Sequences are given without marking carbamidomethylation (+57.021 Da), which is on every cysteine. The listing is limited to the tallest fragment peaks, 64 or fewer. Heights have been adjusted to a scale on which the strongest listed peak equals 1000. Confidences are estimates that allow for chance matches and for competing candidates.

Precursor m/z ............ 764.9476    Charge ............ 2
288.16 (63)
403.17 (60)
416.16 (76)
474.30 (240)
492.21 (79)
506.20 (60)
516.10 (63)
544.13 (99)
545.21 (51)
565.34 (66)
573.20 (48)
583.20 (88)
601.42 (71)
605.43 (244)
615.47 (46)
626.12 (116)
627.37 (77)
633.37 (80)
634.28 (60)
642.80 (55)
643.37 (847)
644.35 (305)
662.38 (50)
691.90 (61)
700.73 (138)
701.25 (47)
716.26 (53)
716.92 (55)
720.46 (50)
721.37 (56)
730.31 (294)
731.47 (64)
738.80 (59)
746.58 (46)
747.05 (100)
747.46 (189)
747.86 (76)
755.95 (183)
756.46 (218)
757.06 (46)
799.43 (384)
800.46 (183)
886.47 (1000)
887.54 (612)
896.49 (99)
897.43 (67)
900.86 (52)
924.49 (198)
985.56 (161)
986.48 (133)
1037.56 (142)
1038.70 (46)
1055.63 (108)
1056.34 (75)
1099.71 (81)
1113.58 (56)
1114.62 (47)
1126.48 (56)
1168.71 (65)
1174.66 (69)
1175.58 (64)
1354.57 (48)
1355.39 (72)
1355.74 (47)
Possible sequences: {"VAALHLGQLGAHLTK": "very strong"}
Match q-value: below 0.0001; Measured neutral mass: 1527.881 Da
Interpreted peaks: {"626.12": "y6", "924.49": "y9 +GQL", "1037.56": "y10 +L", "1174.66": "y11 +H", "492.21": "b5", "605.43": "b6 +L", "662.38": "b7 +G", "1168.71": "b12", "721.37": "y7-H2O", "474.30": "b5-H2O", "886.47": "b9-NH3", "755.95": "precursor-H2O++", "887.54": "b9-NH3 M+1", "1038.70": "y10 M+1", "1175.58": "y11 M+1"}

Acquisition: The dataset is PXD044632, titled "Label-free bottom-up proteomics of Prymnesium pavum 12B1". Sample: Prymnesium parvum. Conditions of this sample: strain: 12B1; material: lyophilized cell pellet; extract: tryptic peptides (urea/SDS lysate). Digestion was done with trypsin. Precursors were fragmented using CID; instrument: Orbitrap Fusion. The fragment scans are low resolution (about ±0.5 m/z).